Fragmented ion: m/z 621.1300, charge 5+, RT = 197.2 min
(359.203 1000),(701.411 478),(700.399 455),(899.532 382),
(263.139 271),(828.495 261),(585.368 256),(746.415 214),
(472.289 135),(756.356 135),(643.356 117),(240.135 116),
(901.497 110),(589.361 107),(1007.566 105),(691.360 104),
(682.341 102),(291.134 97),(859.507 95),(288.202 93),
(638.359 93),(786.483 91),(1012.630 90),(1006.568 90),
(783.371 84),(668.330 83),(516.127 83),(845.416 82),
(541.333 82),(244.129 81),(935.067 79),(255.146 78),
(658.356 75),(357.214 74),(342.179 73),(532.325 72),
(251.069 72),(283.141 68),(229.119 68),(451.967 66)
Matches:
- EVDLKDYEDQQKQLEQVIAKDLLPSR selected as M+1 [80%]
- anything else [20%]
Observed mass: 3100.614 Da (M+1 peak)
Peak assignments: 229.119 b(2), 244.129 internal KD, 342.179 y(3)-NH3, 357.214 internal DLK, 359.203 y(3), 472.289 y(4), 585.368 y(5), 682.341 b(6)-H2O, 700.399 y(6), 828.495 y(7), 899.532 y(8)

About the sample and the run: Taxon: Homo sapiens. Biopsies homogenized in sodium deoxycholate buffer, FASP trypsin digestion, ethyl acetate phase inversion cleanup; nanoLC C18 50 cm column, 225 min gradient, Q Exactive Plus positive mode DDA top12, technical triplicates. Conditions of this sample: material: colon mucosa biopsy (sigmoid); clinical group: ulcerative colitis (non-inflamed tissue); method: nanoLC C18, Q Exactive Plus, positive DDA, label-free. The proteins underwent trypsin digestion. Precursors were fragmented using HCD.